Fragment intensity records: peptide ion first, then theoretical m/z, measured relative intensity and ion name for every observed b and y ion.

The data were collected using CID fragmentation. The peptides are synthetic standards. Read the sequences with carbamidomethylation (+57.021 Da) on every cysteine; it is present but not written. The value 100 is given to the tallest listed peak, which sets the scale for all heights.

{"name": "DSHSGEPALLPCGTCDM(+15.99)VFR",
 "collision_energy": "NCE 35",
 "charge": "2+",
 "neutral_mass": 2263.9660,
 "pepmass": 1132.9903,
 "peak_list": [[322.187,1,"y2"],[340.125,1,"b3"],[421.256,1,"y3"],[427.157,2,"b4"],[484.179,2,"b5"],[504.243,2,"b10²⁺"],[552.770,1,"b11²⁺"],[568.291,6,"y4"],[613.221,30,"b6"],[661.296,1,"b13²⁺"],[683.318,2,"y5"],[710.274,2,"b7"],[742.838,1,"y12²⁺"],[778.357,1,"y13²⁺"],[781.311,9,"b8"],[843.349,2,"y6"],[849.348,1,"b16²⁺"],[891.405,1,"y15²⁺"],[894.395,24,"b9"],[919.915,1,"y16²⁺"],[944.396,1,"y7"],[963.431,4,"y17²⁺"],[972.400,1,"b18²⁺"],[1001.418,6,"y8"],[1007.479,80,"b10"],[1031.961,21,"y18²⁺"],[1075.477,23,"y19²⁺"],[1104.532,2,"b11"],[1161.449,2,"y9"],[1258.501,100,"y10"],[1264.563,2,"b12"],[1321.584,1,"b13"],[1371.585,26,"y11"],[1422.632,2,"b14"],[1484.669,8,"y12"],[1555.707,2,"y13"],[1582.662,1,"b15"],[1652.759,35,"y14"],[1697.689,6,"b16"],[1781.802,1,"y15"],[1838.823,1,"y16"],[1844.725,1,"b17"],[1925.855,2,"y17"],[1943.793,1,"b18"]]}

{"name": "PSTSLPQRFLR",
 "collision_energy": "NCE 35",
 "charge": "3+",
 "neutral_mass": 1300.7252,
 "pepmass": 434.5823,
 "peak_list": [[175.119,1,"y1"],[185.092,5,"b2"],[218.139,1,"y3²⁺"],[286.140,1,"b3"],[288.203,1,"y2"],[296.190,1,"y4²⁺"],[360.219,1,"y5²⁺"],[373.172,1,"b4"],[408.746,10,"y6²⁺"],[434.238,1,"b8²⁺"],[465.288,6,"y7²⁺"],[486.256,4,"b5"],[507.772,2,"b9²⁺"],[508.804,19,"y8²⁺"],[559.327,86,"y9²⁺"],[564.314,5,"b10²⁺"],[583.309,1,"b6"],[591.373,1,"y4"],[602.844,100,"y10²⁺"],[711.367,1,"b7"],[719.431,1,"y5"]]}

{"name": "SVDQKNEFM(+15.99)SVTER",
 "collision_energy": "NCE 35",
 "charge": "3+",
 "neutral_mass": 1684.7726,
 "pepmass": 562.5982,
 "peak_list": [[175.119,1,"y1"],[187.108,5,"b2"],[203.108,1,"y3²⁺"],[296.158,1,"y5²⁺"],[302.135,1,"b3"],[304.162,1,"y2"],[369.676,3,"y6²⁺"],[401.190,1,"b7²⁺"],[405.209,9,"y3"],[430.193,1,"b4"],[443.210,3,"y7²⁺"],[474.725,3,"b8²⁺"],[504.278,2,"y4"],[548.242,5,"b9²⁺"],[558.288,1,"b5"],[591.310,10,"y5"],[628.801,6,"y10²⁺"],[641.293,5,"b11²⁺"],[672.331,1,"b6"],[691.816,1,"b12²⁺"],[692.830,6,"y11²⁺"],[738.345,6,"y6"],[750.343,100,"y12²⁺"],[756.338,1,"b13²⁺"],[799.878,1,"y13²⁺"],[801.374,2,"b7"],[885.413,1,"y7"],[948.442,1,"b8"],[1014.456,1,"y8"],[1095.478,1,"b9"],[1128.499,1,"y9"],[1182.510,1,"b10"]]}